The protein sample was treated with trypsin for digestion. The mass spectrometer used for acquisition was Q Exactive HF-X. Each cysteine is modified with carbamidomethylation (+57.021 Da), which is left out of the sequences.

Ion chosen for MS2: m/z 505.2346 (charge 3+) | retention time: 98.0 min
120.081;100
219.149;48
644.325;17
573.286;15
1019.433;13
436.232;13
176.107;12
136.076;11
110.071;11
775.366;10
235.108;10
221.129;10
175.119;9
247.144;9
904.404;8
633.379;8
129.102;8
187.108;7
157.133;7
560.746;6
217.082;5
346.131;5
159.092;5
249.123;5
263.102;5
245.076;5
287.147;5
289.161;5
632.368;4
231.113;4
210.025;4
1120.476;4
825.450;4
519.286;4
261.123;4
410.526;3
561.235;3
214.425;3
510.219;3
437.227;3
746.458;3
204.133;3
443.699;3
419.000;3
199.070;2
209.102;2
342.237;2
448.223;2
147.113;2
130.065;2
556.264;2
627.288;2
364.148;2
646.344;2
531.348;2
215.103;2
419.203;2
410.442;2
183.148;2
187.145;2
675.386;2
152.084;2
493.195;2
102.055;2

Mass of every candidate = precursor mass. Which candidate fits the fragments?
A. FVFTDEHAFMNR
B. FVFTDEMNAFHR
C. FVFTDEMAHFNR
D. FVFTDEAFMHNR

The answer is C, FVFTDEMAHFNR. Matched b and y ions per candidate: 9 for A, 9 for B, 13 for C and 9 for D.

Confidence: near certain
Annotated peaks: 120.081 [F immonium]; 219.149 [a2]; 644.325 [y5]; 573.286 [y4]; 1019.433 [y8]; 436.232 [y3]; 110.071 [H immonium]; 775.366 [y6]; 221.129 [int. FT-CO]; 175.119 [y1]; 247.144 [b2]; 904.404 [y7]; 560.746 [y9++]; 217.082 [int. TD]; 249.123 [int. FT]; 245.076 [int. DE]; 287.147 [y4++]; 289.161 [y2]; 231.113 [int. FT-H2O]; 1120.476 [y9]; 510.219 [y8++]; 443.699 [y7-H2O++]; 199.070 [int. TD-H2O]; 209.102 [int. AH]; 556.264 [y4-NH3]; 627.288 [y5-NH3]; 364.148 [int. FTD]; 419.203 [y3-NH3]; 493.195 [int. FTDE]; 102.055 [E immonium]